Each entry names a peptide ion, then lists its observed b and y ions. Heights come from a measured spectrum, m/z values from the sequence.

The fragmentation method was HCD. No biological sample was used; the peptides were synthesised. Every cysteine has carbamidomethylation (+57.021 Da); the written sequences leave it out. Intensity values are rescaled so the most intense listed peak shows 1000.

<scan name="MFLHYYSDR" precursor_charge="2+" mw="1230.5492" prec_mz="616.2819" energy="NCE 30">
<mz>175.119 279.116 290.146 377.178 392.200 420.685 477.227 529.259 540.241 550.762 692.323 703.305 840.363 855.386 953.448 1057.445 1100.516</mz>
<h>231 414 10 66 62 889 387 132 380 214 73 1000 723 24 355 50 108</h>
<label>"y1+" "b2+" "y2+" "y3+" "b3+" "y6++" "y7++" "b4+" "y4+" "y8++" "b5+" "y5+" "y6+" "b6+" "y7+" "b8+" "y8+"</label>
</scan>

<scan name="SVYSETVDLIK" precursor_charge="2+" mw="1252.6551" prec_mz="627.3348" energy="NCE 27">
<mz>147.113 187.108 260.197 350.171 373.281 409.237 437.203 452.753 488.308 534.285 566.246 583.819 587.376 667.293 688.424 817.467 881.389 904.499 994.473 1067.562 1107.557</mz>
<h>57 398 33 103 41 6 27 5 75 310 7 9 72 6 227 290 7 658 5 1000 2</h>
<label>"y1+" "b2+" "y2+" "b3+" "y3+" "y7++" "b4+" "y8++" "y4+" "y9++" "b5+" "y10++" "y5+" "b6+" "y6+" "y7+" "b8+" "y8+" "b9+" "y9+" "b10+"</label>
</scan>

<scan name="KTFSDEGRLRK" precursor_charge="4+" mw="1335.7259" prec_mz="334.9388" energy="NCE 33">
<mz>147.113 230.150 303.214 315.214 377.218 379.735 416.298 437.249 480.765 554.299</mz>
<h>188 177 60 524 163 1000 120 461 522 96</h>
<label>"y1+" "b2+" "y2+" "y5++" "b3+" "y6++" "y3+" "y7++" "y8++" "y9++"</label>
</scan>

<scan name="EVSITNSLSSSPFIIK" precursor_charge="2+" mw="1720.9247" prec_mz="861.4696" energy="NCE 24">
<mz>147.113 229.118 260.197 316.150 373.281 429.234 520.349 530.282 617.402 644.325 647.356 703.898 704.434 731.357 747.414 791.466 844.441 878.498 931.473 991.582 1018.505 1078.614 1105.537 1192.657 1293.705 1349.658 1406.789 1462.742 1493.821 1575.826</mz>
<h>137 161 271 252 69 97 25 120 368 40 82 41 221 77 104 328 63 947 29 429 12 420 9 583 1000 8 88 20 201 15</h>
<label>"y1+" "b2+" "y2+" "b3+" "y3+" "b4+" "y4+" "b5+" "y5+" "b6+" "y12++" "y13++" "y6+" "b7+" "y14++" "y7+" "b8+" "y8+" "b9+" "y9+" "b10+" "y10+" "b11+" "y11+" "y12+" "b13+" "y13+" "b14+" "y14+" "b15+"</label>
</scan>

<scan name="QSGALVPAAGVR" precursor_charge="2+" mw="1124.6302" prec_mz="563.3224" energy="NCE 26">
<mz>175.119 216.098 273.119 285.672 331.209 335.206 344.156 402.246 457.241 473.283 556.309 570.336 669.404 782.488 853.525 910.547 997.579</mz>
<h>10 80 22 46 10 9 63 10 43 12 51 1000 239 161 32 165 47</h>
<label>"y1+" "b2+" "b3+" "y6++" "y3+" "y7++" "b4+" "y4+" "b5+" "y5+" "b6+" "y6+" "y7+" "y8+" "y9+" "y10+" "y11+"</label>
</scan>

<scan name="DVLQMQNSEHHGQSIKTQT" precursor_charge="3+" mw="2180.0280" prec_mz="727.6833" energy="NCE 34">
<mz>120.066 215.103 248.124 328.187 349.172 456.245 477.267 500.265 568.794 587.286 590.351 676.831 733.853 796.350 797.882 862.463 863.402 927.432 983.974 999.522 1136.581</mz>
<h>42 1000 103 260 100 81 239 43 27 27 27 31 46 24 30 66 90 21 12 48 19</h>
<label>"y1+" "b2+" "y2+" "b3+" "y3+" "b4+" "y4+" "y9++" "y10++" "b5+" "y5+" "y12++" "y13++" "b14++" "y14++" "y8+" "y15++" "y16++" "y17++" "y9+" "y10+"</label>
</scan>

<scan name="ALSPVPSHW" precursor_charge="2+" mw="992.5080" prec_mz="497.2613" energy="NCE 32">
<mz>185.128 205.097 263.624 272.160 313.158 342.156 361.685 405.201 429.188 526.241 625.309 722.362 809.394</mz>
<h>333 114 12 96 22 239 127 77 65 1000 137 167 167</h>
<label>"b2+" "y1+" "y4++" "b3+" "y5++" "y2+" "y6++" "y7++" "y3+" "y4+" "y5+" "y6+" "y7+"</label>
</scan>

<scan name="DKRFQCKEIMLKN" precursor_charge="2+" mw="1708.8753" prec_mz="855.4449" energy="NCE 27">
<mz>261.156 374.240 400.230 505.280 546.766 603.308 668.829 725.371 733.884 789.418 797.931 1092.526 1205.609 1336.650 1449.734</mz>
<h>212 76 32 66 49 87 177 618 27 1000 543 71 85 53 58</h>
<label>"y2+" "y3+" "b3+" "y4+" "b8++" "b9++" "b10++" "b11++" "y11++" "b12++" "y12++" "b8+" "b9+" "b10+" "b11+"</label>
</scan>

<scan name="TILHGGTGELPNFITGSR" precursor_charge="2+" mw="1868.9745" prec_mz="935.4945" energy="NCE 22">
<mz>215.139 319.172 420.220 465.282 522.303 533.304 680.373 771.887 828.429 866.437 891.468 979.521 1004.552 1190.616 1348.686 1405.707 1450.769</mz>
<h>25 57 110 309 102 35 176 1000 630 219 456 412 213 243 160 503 57</h>
<label>"b2+" "y3+" "y4+" "b4+" "b5+" "y5+" "y6+" "y15++" "y16++" "b9+" "y8+" "b10+" "y9+" "y11+" "y13+" "y14+" "b14+"</label>
</scan>